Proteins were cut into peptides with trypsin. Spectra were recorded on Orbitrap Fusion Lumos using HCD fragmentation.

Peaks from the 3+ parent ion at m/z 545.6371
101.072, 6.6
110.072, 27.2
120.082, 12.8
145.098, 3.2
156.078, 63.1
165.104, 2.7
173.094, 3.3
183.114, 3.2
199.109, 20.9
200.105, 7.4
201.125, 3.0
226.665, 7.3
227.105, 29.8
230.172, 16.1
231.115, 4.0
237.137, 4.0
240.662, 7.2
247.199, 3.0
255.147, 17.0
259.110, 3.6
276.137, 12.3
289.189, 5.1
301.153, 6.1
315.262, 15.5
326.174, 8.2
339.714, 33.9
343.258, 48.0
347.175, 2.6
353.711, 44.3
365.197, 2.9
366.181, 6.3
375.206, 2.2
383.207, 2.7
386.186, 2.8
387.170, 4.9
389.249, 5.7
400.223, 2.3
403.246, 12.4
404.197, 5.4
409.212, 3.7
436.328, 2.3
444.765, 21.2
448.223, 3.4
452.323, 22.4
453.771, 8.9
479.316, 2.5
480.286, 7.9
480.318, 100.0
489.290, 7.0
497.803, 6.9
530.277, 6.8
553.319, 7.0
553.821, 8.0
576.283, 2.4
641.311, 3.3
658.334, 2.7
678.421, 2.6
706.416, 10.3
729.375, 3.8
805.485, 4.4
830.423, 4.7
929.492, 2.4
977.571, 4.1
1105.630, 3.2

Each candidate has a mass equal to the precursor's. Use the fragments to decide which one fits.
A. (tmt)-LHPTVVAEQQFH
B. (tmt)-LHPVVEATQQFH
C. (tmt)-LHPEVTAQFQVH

The answer is C, (tmt)-LHPEVTAQFQVH.

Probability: 0.99
Peak annotations: 480.318 (b2), 156.078 (y1), 343.258 (b1), 353.711 (b4^2), 227.105 (int(PE)), 110.072 (Imm-H), 452.323 (a2), 444.765 (b6-H2O^2), 199.109 (int(PE-CO)), 255.147 (y2), 230.172 (intact tag), 315.262 (a1), 120.082 (Imm-F), 403.246 (b5^2), 276.137 (int(QF)), 706.416 (b4), 453.771 (b6^2), 326.174 (int(PEV)), 553.821 (b8^2 isotope), 480.286 (b7-H2O^2), 200.105 (int(AQ)), 240.662 (b2^2), 553.319 (b8^2), 489.290 (b7^2), 530.277 (y4), 101.072 (Imm-Q), 366.181 (y3-NH3), 301.153 (int(TAQ)), 404.197 (int(QFQ)), 289.189 (b3^2), 830.423 (y7), 805.485 (b5), 977.571 (b7), 237.137 (y2-H2O), 729.375 (y6), 448.223 (int(TAQF)), 173.094 (int(TA)), 641.311 (y5-NH3), 145.098 (int(TA-CO)), 1105.630 (b8), 183.114 (int(VT-H2O)), 201.125 (int(VT)), 365.197 (y3-H2O), 658.334 (y5), 383.207 (y3), 678.421 (a4), 347.175 (int(AQF)), 929.492 (y8), 400.223 (int(VTAQ)), 375.206 (int(FQV))